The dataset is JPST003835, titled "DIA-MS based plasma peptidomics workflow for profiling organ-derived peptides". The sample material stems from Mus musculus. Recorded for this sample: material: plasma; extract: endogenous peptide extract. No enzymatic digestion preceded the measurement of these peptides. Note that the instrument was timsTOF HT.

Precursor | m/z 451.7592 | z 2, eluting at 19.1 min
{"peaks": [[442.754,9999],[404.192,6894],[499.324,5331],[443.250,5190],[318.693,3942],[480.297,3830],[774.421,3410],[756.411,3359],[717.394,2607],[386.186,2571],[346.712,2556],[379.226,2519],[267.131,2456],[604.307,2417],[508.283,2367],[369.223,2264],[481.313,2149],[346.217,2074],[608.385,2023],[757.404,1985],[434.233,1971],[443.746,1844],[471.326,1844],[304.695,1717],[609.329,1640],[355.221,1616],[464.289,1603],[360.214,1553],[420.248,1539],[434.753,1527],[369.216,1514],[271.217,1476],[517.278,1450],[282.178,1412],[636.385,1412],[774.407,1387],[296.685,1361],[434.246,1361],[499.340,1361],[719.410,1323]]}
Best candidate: KGLSIHTF
ID confidence: 99%
Modifications: none | Elemental formula: C42H67N11O11 | Calculated mass: 901.5022 Da | Intensity explained: 64% | Bonds covered: 7 of 7 | Protein: Protein transport protein Sec24A (Sec24a, Q3U2P1) | Residues: 752-759 | Observed mass: 901.504 Da
Ions assigned: y2 at 267.131, a3 at 271.217, b3-NH3 at 282.178, b6++ at 318.693, b7-H2O++ at 360.214, b7++ at 369.216, y3-H2O at 386.186, y3 at 404.192, parent-H2O++ at 442.754, parent-NH3++ at 443.250, a5 at 471.326, b5-H2O at 481.313, b5 at 499.324, y4 at 517.278, y5 at 604.307, a6 at 608.385, b6 at 636.385, y6 at 717.394, b7-H2O at 719.410, y7-H2O at 756.411, y7 at 774.421